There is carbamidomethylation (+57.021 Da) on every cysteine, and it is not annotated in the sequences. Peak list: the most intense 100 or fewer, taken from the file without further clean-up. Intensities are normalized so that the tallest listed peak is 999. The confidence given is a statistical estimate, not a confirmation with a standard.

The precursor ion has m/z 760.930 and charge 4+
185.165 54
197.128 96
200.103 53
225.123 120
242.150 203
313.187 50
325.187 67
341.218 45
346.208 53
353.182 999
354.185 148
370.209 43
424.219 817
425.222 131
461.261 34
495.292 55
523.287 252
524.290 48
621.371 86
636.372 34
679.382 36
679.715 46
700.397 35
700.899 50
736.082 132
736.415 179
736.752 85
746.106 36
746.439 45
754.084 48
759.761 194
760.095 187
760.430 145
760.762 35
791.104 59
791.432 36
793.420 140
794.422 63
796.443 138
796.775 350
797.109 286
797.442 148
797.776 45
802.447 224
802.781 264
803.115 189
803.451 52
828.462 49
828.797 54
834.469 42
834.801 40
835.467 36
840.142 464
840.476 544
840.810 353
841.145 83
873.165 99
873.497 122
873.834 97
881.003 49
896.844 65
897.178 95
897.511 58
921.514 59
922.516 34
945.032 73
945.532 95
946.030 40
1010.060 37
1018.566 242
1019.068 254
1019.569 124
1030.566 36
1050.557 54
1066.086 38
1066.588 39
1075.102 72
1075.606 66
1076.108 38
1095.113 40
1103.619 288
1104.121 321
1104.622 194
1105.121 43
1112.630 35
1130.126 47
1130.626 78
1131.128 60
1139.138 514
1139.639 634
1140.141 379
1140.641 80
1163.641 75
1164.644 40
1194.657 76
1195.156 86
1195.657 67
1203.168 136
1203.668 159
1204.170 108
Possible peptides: {"(pyro)-QIQAVIQAGIFQQLRTVLEKGDFKAQK": "99%"}
Modifications: cyclisation to pyroglutamate on the N-terminus
Monoisotopic mass: 3039.6869 Da
Share of listed intensity explained: 83%
Cleavages seen: 17 of 26
Protein's organism: Drosophila melanogaster
Stretches of unproven order: Q1-I2, Q13-V17, G21-D22, F23-K24, A25-K27
Fragment matches:
y(3) 346.208
y(5) 621.371
y(7) 793.420
y(8) 921.514
y(8)++ 461.261
y(9) 1050.557
y(10) 1163.641
y(15)++ 881.003
y(16)++ 945.032
y(17)++ 1018.566
y(17)+++ 679.382
y(18)++ 1075.102
y(19)++ 1103.619
y(19)+++ 736.082
y(20)++ 1139.138
y(21)++ 1203.168
y(21)+++ 802.447
y(22)+++ 840.142
y(23)+++ 873.165
y(24)+++ 896.844
b(2) 225.123
b(3) 353.182
b(4) 424.219
b(5) 523.287
b(6) 636.372
y(17)-NH3++ 1010.060
y(19)-NH3++ 1095.113
y(20)-H2O++ 1130.126
y(20)-NH3++ 1130.626
y(21)-NH3++ 1194.657
a(2) 197.128
a(3) 325.187
a(5) 495.292
int(QA) 200.103
int(IQ) 242.150
int(IQA) 313.187
int(VIQ) 341.218
int(QQL) 370.209
b(3) isotope 354.185
b(4) isotope 425.222
b(5) isotope 524.290
y(17)+++ isotope 679.715
y(19)+++ isotope 736.415
y(19)+++ 2nd isotope 736.752
y(7) isotope 794.422
y(21)+++ isotope 802.781
y(21)+++ 2nd isotope 803.115
y(21)+++ 3rd isotope 803.451
y(22)+++ isotope 840.476
y(22)+++ 2nd isotope 840.810
y(22)+++ 3rd isotope 841.145
y(23)+++ isotope 873.497
y(23)+++ 2nd isotope 873.834
y(24)+++ isotope 897.178
y(24)+++ 2nd isotope 897.511
y(8) isotope 922.516
y(16)++ isotope 945.532
y(16)++ 2nd isotope 946.030
y(17)++ isotope 1019.068
y(17)++ 2nd isotope 1019.569
y(18)++ isotope 1075.606
y(18)++ 2nd isotope 1076.108
y(19)++ isotope 1104.121
y(19)++ 2nd isotope 1104.622
y(19)++ 3rd isotope 1105.121
y(20)-NH3++ isotope 1131.128
y(20)++ isotope 1139.639
y(20)++ 2nd isotope 1140.141
y(20)++ 3rd isotope 1140.641
y(10) isotope 1164.644
y(21)-NH3++ isotope 1195.156
y(21)-NH3++ 2nd isotope 1195.657
y(21)++ isotope 1203.668
y(21)++ 2nd isotope 1204.170

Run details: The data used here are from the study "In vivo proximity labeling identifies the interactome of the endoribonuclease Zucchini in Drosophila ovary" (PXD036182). The sample comes from Drosophila melanogaster. The sample: material: ovary; genotype: transgenic Zucchini-TurboID; treatment: bait: Zucchini-TurboID; extract: streptavidin-enriched biotinylated peptides. Digestion: trypsin. Fragment spectra were generated by HCD and measured on Orbitrap Eclipse.